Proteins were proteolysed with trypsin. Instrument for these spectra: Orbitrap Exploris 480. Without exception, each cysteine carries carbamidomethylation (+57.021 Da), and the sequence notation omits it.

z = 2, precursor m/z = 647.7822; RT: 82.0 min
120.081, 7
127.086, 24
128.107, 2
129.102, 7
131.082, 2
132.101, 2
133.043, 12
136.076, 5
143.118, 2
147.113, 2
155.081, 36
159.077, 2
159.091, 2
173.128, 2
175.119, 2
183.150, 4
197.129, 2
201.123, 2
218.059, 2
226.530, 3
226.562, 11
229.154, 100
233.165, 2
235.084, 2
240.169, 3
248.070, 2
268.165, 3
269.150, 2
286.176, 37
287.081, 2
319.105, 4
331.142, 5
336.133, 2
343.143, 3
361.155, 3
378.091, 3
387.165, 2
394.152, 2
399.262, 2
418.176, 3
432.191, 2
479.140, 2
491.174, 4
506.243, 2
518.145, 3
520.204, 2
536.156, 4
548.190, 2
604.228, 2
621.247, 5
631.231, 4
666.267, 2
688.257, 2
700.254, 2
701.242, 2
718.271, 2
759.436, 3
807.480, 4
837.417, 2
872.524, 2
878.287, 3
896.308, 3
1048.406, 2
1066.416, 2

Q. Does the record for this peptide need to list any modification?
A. None.

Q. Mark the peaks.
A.
m/z 132.101: y1+
m/z 229.154: y2+
m/z 286.176: y3+
m/z 399.262: y4+
m/z 159.077: b2+
m/z 319.105: b3+
m/z 479.140: b4+
m/z 536.156: b5+
m/z 896.308: b8+
m/z 1066.416: b10+
m/z 268.165: y3-H2O+
m/z 518.145: b5-H2O+
m/z 631.231: b6-H2O+
m/z 878.287: b8-H2O+
m/z 1048.406: b10-H2O+
m/z 131.082: a2+
m/z 127.086: internal-GP-CO
m/z 155.081: internal-GP
m/z 173.128: internal-SL-CO
m/z 201.123: internal-SL
m/z 218.059: internal-GC
m/z 248.070: internal-CS
m/z 331.142: internal-CGL
m/z 343.143: internal-LCS-H2O
m/z 361.155: internal-LCS
m/z 378.091: internal-GCC
m/z 418.176: internal-GLCS
m/z 491.174: internal-CCGL
m/z 133.043: Imm-C(cam)

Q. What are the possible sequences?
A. TGCCGLCSLGPL
Match confidence: very strong

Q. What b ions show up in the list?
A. b2, b3, b4, b5, b8 and b10.

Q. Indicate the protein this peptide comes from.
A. NADH:ubiquinone oxidoreductase, NADH-binding (51 kD) subunit (Ferpe_0861, H9UBT2), residues 83 to 94.

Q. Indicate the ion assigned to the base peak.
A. The identity of the m/z 229.154 peak is y2+: the last 2 residues (PL), charge 1+.

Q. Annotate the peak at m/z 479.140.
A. Ion b4+ is the peak at m/z 479.140: the first 4 residues (TGCC), charge 1+.